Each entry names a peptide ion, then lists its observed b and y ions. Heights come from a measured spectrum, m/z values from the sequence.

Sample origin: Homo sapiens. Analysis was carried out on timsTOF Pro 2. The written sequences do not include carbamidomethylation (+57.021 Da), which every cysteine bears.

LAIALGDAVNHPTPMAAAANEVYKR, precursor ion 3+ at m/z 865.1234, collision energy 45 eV
298.213 47 b3
369.250 50 b4
482.334 74 b5
511.275 51 y9 2+
539.355 70 b6
565.346 59 y4
654.382 37 b7
660.840 93 y12 2+
694.388 33 y5
725.419 56 b8
759.890 35 y14 2+
808.431 44 y6
828.420 61 y15 2+
879.468 55 y7
885.441 68 y16 2+
934.975 96 y17 2+
950.491 39 b20 2+
950.505 37 y8
970.494 68 y18 2+
1021.543 41 y9
1028.007 39 y19 2+
1056.518 63 y20 2+
1075.589 46 b11
1092.580 24 y10
1113.060 100 y21 2+
1148.579 75 y22 2+
1205.121 50 y23 2+
1240.639 58 y24 2+
1320.673 30 y12
1518.773 39 y14

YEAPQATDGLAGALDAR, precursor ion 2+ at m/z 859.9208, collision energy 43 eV
246.156 62 y2
293.113 50 b2
361.183 39 y3
364.150 100 b3
461.203 36 b4
474.267 73 y4
589.262 50 b5
602.326 52 y6
660.299 43 b6
673.363 78 y7
761.346 35 b7
786.447 45 y8
843.468 55 y9
876.373 42 b8
933.395 42 b9
958.495 45 y10
1059.543 99 y11
1117.516 55 b11
1130.580 57 y12
1174.537 39 b12
1258.639 7 y13
1355.691 29 y14
1358.659 55 b14
1426.729 32 y15
1473.686 23 b15

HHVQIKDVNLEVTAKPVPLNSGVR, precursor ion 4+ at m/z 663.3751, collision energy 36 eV
275.125 25 b2
371.714 16 y7 2+
372.219 54 b6 2+
374.194 94 b3
418.241 24 y4
429.733 27 b7 2+
469.775 24 y9 2+
479.267 30 b8 2+
502.252 34 b4
532.284 32 y5
536.288 24 b9 2+
615.336 8 b5
619.864 36 y12 2+
645.368 4 y6
657.352 34 b11 2+
669.399 36 y13 2+
706.886 24 b12 2+
733.920 38 y14 2+
742.421 100 y7
743.431 42 b6
757.410 43 b13 2+
790.462 33 y15 2+
841.489 22 y8
847.483 25 y16 2+
858.458 4 b7
897.018 37 y17 2+
905.502 21 b16 2+
938.542 35 y9
954.531 25 y18 2+
955.036 28 b17 2+
957.526 19 b8
1066.637 28 y10
1071.569 17 b9
1184.653 8 b10
1313.696 24 b11

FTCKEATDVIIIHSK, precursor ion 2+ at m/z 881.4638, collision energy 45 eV
371.204 68 y3
409.154 55 b3
484.288 28 y4
537.249 21 b4
597.372 32 y5
666.292 40 b5
710.456 23 y6
737.329 37 b6
809.524 43 y7
924.551 42 y8
953.403 57 b8
1025.599 100 y9
1096.636 47 y10
1165.556 32 b10
1225.679 29 y11
1278.640 35 b11
1353.774 32 y12
1391.724 42 b12
1513.804 14 y13

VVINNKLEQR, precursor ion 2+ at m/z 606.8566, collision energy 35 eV
545.304 36 y4
673.399 42 y5
781.493 33 b7
901.485 100 y7
1014.569 24 y8

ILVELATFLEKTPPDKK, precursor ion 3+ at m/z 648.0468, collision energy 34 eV
275.208 53 y2
528.308 100 y9 2+
568.370 55 b5
584.340 78 y5
639.408 27 b6
652.366 68 y11 2+
685.388 36 y6
687.885 68 y12 2+
740.455 41 b7
744.427 41 y13 2+
808.948 81 y14 2+
813.483 50 y7
858.483 45 y15 2+
915.025 60 y16 2+
942.525 45 y8
1055.609 16 y9
1202.678 7 y10
1303.726 49 y11
1374.763 51 y12